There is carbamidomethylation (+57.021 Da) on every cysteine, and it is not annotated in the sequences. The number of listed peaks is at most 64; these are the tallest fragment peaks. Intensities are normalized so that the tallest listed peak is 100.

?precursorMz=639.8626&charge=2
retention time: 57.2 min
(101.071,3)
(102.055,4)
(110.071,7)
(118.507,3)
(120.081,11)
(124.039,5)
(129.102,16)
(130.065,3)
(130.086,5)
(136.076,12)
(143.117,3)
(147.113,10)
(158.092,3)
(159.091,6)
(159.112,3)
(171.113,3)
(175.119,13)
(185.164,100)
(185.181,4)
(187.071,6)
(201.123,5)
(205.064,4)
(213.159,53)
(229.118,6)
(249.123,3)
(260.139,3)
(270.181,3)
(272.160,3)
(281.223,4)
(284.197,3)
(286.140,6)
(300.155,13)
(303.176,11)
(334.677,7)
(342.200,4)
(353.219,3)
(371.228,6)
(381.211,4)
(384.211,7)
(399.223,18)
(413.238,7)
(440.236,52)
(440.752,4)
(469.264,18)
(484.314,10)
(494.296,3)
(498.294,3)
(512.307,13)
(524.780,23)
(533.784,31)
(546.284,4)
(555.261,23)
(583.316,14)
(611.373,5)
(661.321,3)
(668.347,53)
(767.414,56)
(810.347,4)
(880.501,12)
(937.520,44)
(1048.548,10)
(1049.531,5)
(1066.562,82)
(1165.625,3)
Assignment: LVEGLVLDHGAR, probability 0.99
Monoisotopic mass: 1277.7092 Da
Mass error: +1.1 ppm
Bonds covered: 10 of 11
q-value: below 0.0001
Source protein: T-complex protein 1 subunit zeta (AXG93_777s1070, A0A176VNV5)
Stretches of unproven order: G10-A11
Annotation:
(101.071,3) = n/a
(102.055,4) = immonium E
(110.071,7) = immonium H
(118.507,3) = n/a
(120.081,11) = n/a
(124.039,5) = n/a
(129.102,16) = n/a
(130.065,3) = n/a
(130.086,5) = n/a
(136.076,12) = n/a
(143.117,3) = internal GL-CO
(147.113,10) = n/a
(158.092,3) = y1-NH3
(159.091,6) = n/a
(159.112,3) = n/a
(171.113,3) = internal GL
(175.119,13) = y1
(185.164,100) = a2
(185.181,4) = n/a
(187.071,6) = internal EG
(201.123,5) = internal VE-CO
(205.064,4) = n/a
(213.159,53) = b2
(229.118,6) = internal VE
(249.123,3) = n/a
(260.139,3) = n/a
(270.181,3) = internal GLV
(272.160,3) = n/a
(281.223,4) = n/a
(284.197,3) = n/a
(286.140,6) = internal VEG
(300.155,13) = internal EGL
(303.176,11) = y3
(334.677,7) = y6^2+
(342.200,4) = b3
(353.219,3) = n/a
(371.228,6) = a4
(381.211,4) = b4-H2O
(384.211,7) = y7^2+
(399.223,18) = b4
(413.238,7) = n/a
(440.236,52) = y4
(440.752,4) = y8^2+
(469.264,18) = y9^2+
(484.314,10) = a5
(494.296,3) = b5-H2O
(498.294,3) = n/a
(512.307,13) = b5
(524.780,23) = y10-H2O^2+
(533.784,31) = y10^2+
(546.284,4) = n/a
(555.261,23) = y5
(583.316,14) = y11^2+
(611.373,5) = b6
(661.321,3) = n/a
(668.347,53) = y6
(767.414,56) = y7
(810.347,4) = n/a
(880.501,12) = y8
(937.520,44) = y9
(1048.548,10) = y10-H2O
(1049.531,5) = y10-NH3
(1066.562,82) = y10
(1165.625,3) = y11

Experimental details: Sample from Marchantia polymorpha. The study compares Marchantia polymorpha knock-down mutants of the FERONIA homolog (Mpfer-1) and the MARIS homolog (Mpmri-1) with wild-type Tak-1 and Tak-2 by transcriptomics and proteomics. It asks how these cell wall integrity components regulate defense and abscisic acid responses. Digestion: trypsin. MS2 spectra: HCD, acquired on Q Exactive Plus.